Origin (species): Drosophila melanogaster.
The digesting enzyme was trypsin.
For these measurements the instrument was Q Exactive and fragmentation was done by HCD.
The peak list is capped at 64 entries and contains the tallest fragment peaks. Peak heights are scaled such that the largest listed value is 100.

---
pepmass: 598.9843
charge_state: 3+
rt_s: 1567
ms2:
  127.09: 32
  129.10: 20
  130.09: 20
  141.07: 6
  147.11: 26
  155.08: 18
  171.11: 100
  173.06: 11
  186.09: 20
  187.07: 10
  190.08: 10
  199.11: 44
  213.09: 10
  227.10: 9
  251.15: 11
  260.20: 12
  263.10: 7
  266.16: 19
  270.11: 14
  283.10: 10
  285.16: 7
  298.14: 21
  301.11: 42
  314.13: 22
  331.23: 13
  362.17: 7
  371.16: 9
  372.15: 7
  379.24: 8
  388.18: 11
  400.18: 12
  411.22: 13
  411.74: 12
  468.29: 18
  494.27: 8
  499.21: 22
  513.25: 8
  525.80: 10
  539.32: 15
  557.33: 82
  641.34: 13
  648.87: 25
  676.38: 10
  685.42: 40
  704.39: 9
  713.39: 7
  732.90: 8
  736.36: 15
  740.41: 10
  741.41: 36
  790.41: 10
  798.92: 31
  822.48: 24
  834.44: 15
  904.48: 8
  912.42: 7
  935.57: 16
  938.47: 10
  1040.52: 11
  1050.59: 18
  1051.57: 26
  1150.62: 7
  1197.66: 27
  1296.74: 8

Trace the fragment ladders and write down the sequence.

The precursor at m/z 598.9843 with charge 3+ has a neutral mass of 1793.931 Da.

y-ion ladder, read starting at the C-terminus, from H2O plus a proton (19.018):
y1 147.11: +128.09 = K
y2 260.20: +113.09 = L/I
y3 331.23: +71.03 = A
y5 557.33: +226.10 = perhaps E + P (order unknown)
y6 685.42: +128.09 = K
y7 822.48: +137.06 = H
y8 935.57: +113.09 = L/I
y9 1050.59: +115.02 = D
y10 1197.66: +147.07 = F
y11 1296.74: +99.08 = V
From the final y ion to the whole peptide (MH+): 498.20 = an unread stretch

b ions, from the N-terminus, starting at a proton (1.007):
b2 199.11: +198.10 = perhaps P + T (order unknown)
b3 314.13: +115.02 = D
b4 371.16: +57.03 = G
b5 499.21: +128.05 = Q

So far the sequence reads <198.10>DGQVFDLHK<226.10>ALK, with masses in place of the unread parts. L is written for L/I.

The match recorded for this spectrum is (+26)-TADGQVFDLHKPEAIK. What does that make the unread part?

Gap 198.10 -> (+26)-TA (198.100)
Gap 226.10 -> PE (226.095)
The whole peptide comes to 1793.931 Da, against 1793.931 measured.

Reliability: 0.85
Peaks accounted for:
y1-H2O 129.10
y1-NH3 130.09
y1 147.11
a2 171.11
int. DG 173.06
int. GQ 186.09
int. AD 187.07
b2 199.11
int. PE 227.10
int. LH 251.15
y2 260.20
int. FD 263.10
int. HK 266.16
int. GQV 285.16
int. PEA 298.14
int. DGQ 301.11
b3 314.13
y3 331.23
int. VFD 362.17
b4 371.16
int. ADGQ 372.15
int. LHK 379.24
int. DGQV 400.18
int. PEAI 411.22
y7^2 411.74
y8^2 468.29
int. DLHK 494.27
b5 499.21
int. FDLH 513.25
y9^2 525.80
y5-H2O 539.32
y5 557.33
y11^2 648.87
y6 685.42
y12-NH3^2 704.39
y13-NH3^2 732.90
y13^2 741.41
y14-NH3^2 790.41
y14^2 798.92
y7 822.48
y15^2 834.44
y8 935.57
y9 1050.59
y10 1197.66
y11 1296.74